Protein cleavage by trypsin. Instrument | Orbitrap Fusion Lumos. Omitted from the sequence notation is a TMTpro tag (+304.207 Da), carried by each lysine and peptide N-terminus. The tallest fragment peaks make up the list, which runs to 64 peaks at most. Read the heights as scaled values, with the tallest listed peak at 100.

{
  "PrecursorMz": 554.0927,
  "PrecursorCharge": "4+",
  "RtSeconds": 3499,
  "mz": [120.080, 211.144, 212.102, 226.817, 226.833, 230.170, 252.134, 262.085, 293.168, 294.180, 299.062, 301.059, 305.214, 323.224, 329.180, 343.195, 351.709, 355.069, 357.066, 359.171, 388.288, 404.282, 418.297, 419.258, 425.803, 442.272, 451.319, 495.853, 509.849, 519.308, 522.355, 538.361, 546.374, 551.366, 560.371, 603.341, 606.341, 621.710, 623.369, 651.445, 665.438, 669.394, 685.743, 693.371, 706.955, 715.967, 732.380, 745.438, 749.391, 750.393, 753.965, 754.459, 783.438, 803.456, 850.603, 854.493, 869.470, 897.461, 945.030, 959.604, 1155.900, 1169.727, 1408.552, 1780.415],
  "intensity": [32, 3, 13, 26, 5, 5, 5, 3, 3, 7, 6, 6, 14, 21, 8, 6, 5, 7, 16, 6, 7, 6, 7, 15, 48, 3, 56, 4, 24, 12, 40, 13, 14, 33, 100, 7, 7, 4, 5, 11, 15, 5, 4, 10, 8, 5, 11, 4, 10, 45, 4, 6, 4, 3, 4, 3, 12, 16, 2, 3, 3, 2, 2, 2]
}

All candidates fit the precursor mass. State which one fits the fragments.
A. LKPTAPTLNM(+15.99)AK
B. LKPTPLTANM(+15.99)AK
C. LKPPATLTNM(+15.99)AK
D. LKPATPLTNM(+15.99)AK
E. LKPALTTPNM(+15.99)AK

D. b and y ions matched to peaks: 9 for A, 8 for B, 9 for C, 11 for D and 9 for E.

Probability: 0.99
Ion assignments: 211.144: internal PL, 262.085: internal NM(+15.99), 305.214: tag ion, 329.180: internal LTN, 418.297: b1, 425.803: b2^2, 451.319: y1, 509.849: b4^2, 522.355: y2, 551.366: b5-18^2, 560.371: b5^2, 665.438: b7^2, 669.394: y3, 706.955: b8-18^2, 715.967: b8^2, 783.438: y4, 850.603: b2